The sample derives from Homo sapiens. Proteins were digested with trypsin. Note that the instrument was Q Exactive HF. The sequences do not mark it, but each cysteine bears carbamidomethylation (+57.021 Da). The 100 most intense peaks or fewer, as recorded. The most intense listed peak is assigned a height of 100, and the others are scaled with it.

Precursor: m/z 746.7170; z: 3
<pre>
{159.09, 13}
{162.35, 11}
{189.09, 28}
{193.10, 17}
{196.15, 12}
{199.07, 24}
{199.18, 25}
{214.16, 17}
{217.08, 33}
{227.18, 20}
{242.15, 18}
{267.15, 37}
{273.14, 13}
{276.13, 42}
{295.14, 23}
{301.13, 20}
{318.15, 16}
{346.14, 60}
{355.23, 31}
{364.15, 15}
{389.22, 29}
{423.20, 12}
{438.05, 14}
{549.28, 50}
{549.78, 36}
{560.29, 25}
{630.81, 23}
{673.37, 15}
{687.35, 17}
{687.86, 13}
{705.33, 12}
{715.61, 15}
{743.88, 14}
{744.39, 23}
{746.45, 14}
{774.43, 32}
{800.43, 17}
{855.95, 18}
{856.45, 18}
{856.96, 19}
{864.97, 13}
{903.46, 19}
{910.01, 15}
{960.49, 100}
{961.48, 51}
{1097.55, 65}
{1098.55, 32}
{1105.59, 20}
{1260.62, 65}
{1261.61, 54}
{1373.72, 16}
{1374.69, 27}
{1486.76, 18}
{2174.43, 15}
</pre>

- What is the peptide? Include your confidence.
  DTFFQILIYHGETIAQWR
Chance of being right: 99%

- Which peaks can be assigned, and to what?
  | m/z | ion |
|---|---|
| 960.49 | y8 |
| 1097.55 | y9 |
| 1260.62 | y10 |
| 346.14 | b3-H2O |
| 961.48 | y8 isotope |
| 549.28 | y9^2+ |
| 276.13 | int FQ |
| 267.15 | int FF-CO |
| 549.78 | y9^2+ isotope |
| 217.08 | b2 |
| 1098.55 | y9 isotope |
| 774.43 | y6 |
| 355.23 | int QIL |
| 389.22 | int FQI |
| 189.09 | a2 |
| 560.29 | y4 |
| 199.18 | int IL-CO |
| 199.07 | b2-H2O |
| 744.39 | y12^2+ isotope |
| 295.14 | int FF |
| 630.81 | y10^2+ |
| 301.13 | int YH |
| 227.18 | int IL |
| 903.46 | y7 |
| 856.45 | y14-NH3^2+ isotope |
| 242.15 | int QI |
| 1486.76 | y12 |
| 855.95 | y14-NH3^2+ |
| 800.43 | y13^2+ |
| 687.35 | y11^2+ |
| 214.16 | int QI-CO |
| 1373.72 | y11 |
| 364.15 | b3 |
| 673.37 | y5 |
| 743.88 | y12^2+ |
| 687.86 | y11^2+ isotope |
| 159.09 | W immonium |
| 273.14 | int YH-CO |
| 423.20 | int FFQ |

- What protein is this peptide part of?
  Protein transport protein Sec23A (SEC23A, Q15436), residues 651 to 668.

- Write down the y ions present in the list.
  y4, y5, y6, y7, y8, y9, y10, y11, y12 and y13.

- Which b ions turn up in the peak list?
  b2 and b3.